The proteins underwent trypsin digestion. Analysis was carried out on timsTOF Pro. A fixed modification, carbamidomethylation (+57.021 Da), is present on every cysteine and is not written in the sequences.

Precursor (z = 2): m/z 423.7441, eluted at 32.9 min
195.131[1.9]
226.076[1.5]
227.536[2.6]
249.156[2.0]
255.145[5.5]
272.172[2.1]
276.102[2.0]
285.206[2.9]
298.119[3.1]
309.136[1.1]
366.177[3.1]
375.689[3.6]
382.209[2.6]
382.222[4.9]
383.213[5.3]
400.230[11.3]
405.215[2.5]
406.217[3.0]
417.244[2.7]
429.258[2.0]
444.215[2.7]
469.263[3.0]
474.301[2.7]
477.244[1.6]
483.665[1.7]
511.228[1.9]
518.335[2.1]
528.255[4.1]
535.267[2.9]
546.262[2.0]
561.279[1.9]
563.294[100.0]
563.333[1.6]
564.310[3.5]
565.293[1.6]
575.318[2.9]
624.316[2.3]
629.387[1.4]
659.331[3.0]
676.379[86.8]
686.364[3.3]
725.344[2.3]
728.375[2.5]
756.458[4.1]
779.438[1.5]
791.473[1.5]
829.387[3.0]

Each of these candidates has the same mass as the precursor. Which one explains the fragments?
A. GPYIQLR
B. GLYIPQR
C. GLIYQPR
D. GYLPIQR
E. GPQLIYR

Candidate C.

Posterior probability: 98%
Explained peaks: y2-NH3 = 255.145, y2 = 272.172, y3-H2O = 382.222, y3 = 400.230, int. IYQ = 405.215, y4-NH3 = 546.262, y4 = 563.294, b5 = 575.318, y5 = 676.379